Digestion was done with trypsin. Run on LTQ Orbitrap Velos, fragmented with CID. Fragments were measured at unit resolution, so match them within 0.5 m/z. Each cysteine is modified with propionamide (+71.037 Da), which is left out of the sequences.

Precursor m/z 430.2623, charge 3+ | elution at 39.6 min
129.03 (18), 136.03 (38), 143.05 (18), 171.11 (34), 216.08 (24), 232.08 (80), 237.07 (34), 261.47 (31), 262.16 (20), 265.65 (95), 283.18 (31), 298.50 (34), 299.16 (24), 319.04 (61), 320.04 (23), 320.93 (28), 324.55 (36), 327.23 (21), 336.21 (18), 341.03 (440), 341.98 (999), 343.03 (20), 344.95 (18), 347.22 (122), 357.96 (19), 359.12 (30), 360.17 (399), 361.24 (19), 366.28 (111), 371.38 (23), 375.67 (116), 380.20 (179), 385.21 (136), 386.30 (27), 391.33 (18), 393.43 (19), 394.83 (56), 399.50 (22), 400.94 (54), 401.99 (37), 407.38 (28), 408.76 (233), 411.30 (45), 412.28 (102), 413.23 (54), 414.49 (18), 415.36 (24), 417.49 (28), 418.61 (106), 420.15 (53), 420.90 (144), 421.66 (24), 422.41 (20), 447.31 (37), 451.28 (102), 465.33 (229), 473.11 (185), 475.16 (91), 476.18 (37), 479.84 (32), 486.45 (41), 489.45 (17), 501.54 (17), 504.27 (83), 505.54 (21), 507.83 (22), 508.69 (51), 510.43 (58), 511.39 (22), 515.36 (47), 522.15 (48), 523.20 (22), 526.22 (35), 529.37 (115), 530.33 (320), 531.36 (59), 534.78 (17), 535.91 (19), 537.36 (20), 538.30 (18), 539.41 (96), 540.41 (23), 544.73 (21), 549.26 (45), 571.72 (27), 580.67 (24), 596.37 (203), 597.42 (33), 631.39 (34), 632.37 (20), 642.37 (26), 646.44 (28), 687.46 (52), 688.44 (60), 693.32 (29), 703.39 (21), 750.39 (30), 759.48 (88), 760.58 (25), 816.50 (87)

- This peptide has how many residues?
  12 amino acid residues.

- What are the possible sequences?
  KIAIIGYGIQGR (0.99)

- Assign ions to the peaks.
  - 136.03: immonium Y
- 232.08: y2
- 265.65: y5^2
- 347.22: y6^2
- 360.17: y3
- 361.24: y3 13C
- 375.67: y7^2
- 380.20: b7^2
- 408.76: b8^2
- 465.33: b9^2
- 529.37: b10^2
- 530.33: y5
- 531.36: y5 13C
- 539.41: b5
- 540.41: b5 13C
- 596.37: b6
- 597.42: b6 13C
- 693.32: y6
- 750.39: y7
- 759.48: b7
- 760.58: b7 13C
- 816.50: b8